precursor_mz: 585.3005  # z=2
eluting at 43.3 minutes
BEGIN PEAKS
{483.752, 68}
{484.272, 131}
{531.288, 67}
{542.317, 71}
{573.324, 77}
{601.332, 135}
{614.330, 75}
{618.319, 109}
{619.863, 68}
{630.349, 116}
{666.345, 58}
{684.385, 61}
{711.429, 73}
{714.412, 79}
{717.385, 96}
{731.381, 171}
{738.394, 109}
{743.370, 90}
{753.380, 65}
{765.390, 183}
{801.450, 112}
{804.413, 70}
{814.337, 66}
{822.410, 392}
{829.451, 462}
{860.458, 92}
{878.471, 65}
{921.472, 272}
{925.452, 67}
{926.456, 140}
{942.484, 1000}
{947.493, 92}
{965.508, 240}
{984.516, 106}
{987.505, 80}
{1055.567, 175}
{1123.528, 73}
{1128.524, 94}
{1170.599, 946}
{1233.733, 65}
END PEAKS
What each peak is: {"y6+": 765.390, "y7+": 822.410, "y8+": 921.472, "b6+": 630.349, "b7+": 731.381, "b8+": 878.471, "b9+": 965.508, "y7-H2O+": 804.413, "b8-H2O+": 860.458, "b9-H2O+": 947.493}
Ranking: {"FTVGPKTFSW": "99%"}
Formula: C58H80N12O14
Error: -4.5 ppm
Bond coverage: 7 of 9
Source protein: Fanconi anemia core complex-associated protein 20 (FAAP20, Q6NZ36)
Protein's organism: Homo sapiens
Residues whose order the peaks leave open: F1-T2, P5-K6

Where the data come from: Source species: Homo sapiens. Experimental condition: material: pleural effusion cells; clinical group: epithelioid malignant pleural mesothelioma; extract: HLA class I peptides (W6/32 immunoprecipitation). Which protease was used? None; the peptides were measured undigested. Data were collected on Bruker Daltonics timsTOF series.